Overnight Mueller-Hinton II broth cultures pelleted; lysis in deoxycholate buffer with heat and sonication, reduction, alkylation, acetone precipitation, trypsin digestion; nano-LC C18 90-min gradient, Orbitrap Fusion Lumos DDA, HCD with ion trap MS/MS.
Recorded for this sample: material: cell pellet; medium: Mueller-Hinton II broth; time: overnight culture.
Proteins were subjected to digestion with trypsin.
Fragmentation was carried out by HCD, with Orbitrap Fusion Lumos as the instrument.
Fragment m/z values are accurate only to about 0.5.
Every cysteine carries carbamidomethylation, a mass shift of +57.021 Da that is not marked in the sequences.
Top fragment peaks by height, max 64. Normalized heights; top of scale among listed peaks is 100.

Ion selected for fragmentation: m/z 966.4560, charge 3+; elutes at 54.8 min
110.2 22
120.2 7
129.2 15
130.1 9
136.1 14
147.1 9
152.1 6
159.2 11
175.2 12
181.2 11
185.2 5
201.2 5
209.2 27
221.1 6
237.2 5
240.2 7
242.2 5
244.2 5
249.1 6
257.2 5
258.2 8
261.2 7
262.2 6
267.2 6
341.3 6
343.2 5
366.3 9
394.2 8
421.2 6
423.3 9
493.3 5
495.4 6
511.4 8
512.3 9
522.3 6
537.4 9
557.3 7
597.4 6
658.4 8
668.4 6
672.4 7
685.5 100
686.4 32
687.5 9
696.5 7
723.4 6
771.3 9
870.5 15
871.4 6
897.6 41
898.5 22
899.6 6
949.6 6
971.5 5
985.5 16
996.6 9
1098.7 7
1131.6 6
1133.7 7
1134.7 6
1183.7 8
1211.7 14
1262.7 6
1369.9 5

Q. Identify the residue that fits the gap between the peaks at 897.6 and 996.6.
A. The peaks are 99.0 apart, matching valine (V) with residue mass 99.1.

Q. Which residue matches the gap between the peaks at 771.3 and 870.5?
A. That is a gap of 99.2, so it matches valine (V) (residue mass 99.1).

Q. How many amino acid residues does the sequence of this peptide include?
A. The peptide has 25 residues.

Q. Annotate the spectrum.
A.
175.2  y1 +R
685.5  y6
343.2  y6^2+
897.6  y8 +PD
996.6  y9 +V
1133.7  y10 +H
209.2  b2 +HA
394.2  b4 +GQ
557.3  b5 +Y
672.4  b6 +D
771.3  b7 +V
870.5  b8 +V
971.5  b9 +T
1131.6  b10 +C
696.5  b12^2+ +ME
257.2  y2-NH3
668.4  y6-NH3
181.2  a2
366.3  a4
110.2  imm. H
136.1  imm. Y
686.4  y6 isotope
871.4  b8 isotope
898.5  y8 isotope
1134.7  y10 isotope

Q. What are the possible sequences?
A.
  HAGQYDVVTCMEMLEHVPDPQSVVR (prob. 99%)

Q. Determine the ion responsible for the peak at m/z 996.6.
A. Ion y9 is the peak at m/z 996.6: the last 9 residues (VPDPQSVVR), charge 1+.

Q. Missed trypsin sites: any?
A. No missed sites.

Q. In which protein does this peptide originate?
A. Ubiquinone biosynthesis O-methyltransferase (ubiG, Q8XE29), residues 119 to 143.